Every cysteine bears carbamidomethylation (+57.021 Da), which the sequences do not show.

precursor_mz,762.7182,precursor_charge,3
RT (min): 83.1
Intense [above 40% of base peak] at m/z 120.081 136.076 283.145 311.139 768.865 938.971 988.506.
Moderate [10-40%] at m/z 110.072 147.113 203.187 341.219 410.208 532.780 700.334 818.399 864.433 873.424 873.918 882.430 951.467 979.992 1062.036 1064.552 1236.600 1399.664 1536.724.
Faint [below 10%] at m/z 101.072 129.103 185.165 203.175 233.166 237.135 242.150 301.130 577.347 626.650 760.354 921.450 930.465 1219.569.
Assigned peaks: 147.113 y1+ +K | 864.433 y7+ | 951.467 y8+ +S | 1064.552 y9+ +I | 532.780 y9++ | 1236.600 y11+ +GD | 1399.664 y12+ +Y | 700.334 y12++ | 1536.724 y13+ +H | 768.865 y13++ | 818.399 y14++ +V | 882.430 y15++ +Q | 938.971 y16++ +L | 988.506 y17++ +V | 1062.036 y18++ +F | 311.139 b2+ +YF | 410.208 b3+ +V | 129.103 y1-H2O+ | 1219.569 y11-NH3+ | 760.354 y13-NH3++ | 873.424 y15-H2O++ | 873.918 y15-NH3++ | 930.465 y16-NH3++ | 979.992 y17-NH3++ | 283.145 a2+ | 237.135 int VH | 242.150 int LQ | 301.130 int HY | 341.219 int VLQ | 101.072 imm. Q | 110.072 imm. H | 120.081 imm. F | 136.076 imm. Y
Peptide: YFVLQVHYGDISAFRDNNK
Match confidence: 99%
Theoretical neutral mass: 2285.1229 Da; Explained intensity: 93%; Cleavages seen: 12 of 18; Protein: Peptidyl-glycine alpha-amidating monooxygenase (PAM, P19021); Location: 161-179; Neutral mass: 2285.133 Da; Order not fixed by the main ion series: G9-D10, A13-N18

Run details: This one is from Homo sapiens. The peptides come from proteins digested with trypsin. Which fragmentation method? HCD.